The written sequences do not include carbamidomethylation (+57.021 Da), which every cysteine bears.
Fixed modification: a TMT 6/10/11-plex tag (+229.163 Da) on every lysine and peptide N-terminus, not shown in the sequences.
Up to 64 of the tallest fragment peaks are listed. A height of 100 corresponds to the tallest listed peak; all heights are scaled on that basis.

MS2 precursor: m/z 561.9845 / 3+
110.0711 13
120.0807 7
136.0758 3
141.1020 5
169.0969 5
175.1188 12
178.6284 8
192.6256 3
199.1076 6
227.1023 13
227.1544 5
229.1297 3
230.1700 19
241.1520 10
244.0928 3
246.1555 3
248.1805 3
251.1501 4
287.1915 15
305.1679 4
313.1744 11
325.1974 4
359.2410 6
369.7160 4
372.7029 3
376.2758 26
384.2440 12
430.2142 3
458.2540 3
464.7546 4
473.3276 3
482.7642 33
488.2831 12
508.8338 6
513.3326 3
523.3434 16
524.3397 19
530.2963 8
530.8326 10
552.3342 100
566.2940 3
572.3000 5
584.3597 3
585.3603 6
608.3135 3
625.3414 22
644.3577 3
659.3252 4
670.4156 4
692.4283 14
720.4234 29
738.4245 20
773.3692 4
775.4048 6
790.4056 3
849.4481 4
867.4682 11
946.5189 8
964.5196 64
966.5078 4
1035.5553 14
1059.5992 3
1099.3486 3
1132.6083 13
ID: GPPAPAPELHELAR - 0.99
Theoretical neutral mass: 1682.9307 Da; Error: +0.6 ppm; Matched intensity: 73%; Bonds covered: 12 of 13; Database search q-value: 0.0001; Protein's organism: Felis catus; Observed mass: 1682.932 Da
Identified fragments: 110.0711 = immonium H | 141.1020 = int. PA-CO | 169.0969 = int. PA | 175.1188 = y1+ | 199.1076 = int. PE-CO | 227.1023 = int. PE | 229.1297 = y2-NH3+ | 230.1700 = whole tag | 246.1555 = y2+ | 251.1501 = int. LH | 287.1915 = b1+ | 313.1744 = y5++ | 359.2410 = y3+ | 369.7160 = y6++ | 384.2440 = b2+ | 482.7642 = y8++ | 488.2831 = y4+ | 524.3397 = a4+ | 552.3342 = b4+ | 608.3135 = y5-NH3+ | 625.3414 = y5+ | 692.4283 = a6+ | 720.4234 = b6+ | 738.4245 = y6+ | 867.4682 = y7+ | 946.5189 = b8+ | 964.5196 = y8+ | 1035.5553 = y9+ | 1059.5992 = b9+ | 1132.6083 = y10+

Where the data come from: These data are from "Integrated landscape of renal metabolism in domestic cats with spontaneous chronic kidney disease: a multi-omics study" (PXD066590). Sample organism: Felis catus. The sample: material: kidney medulla. Digestion of the proteins employed trypsin. Mass spectrometer: Orbitrap Fusion Lumos.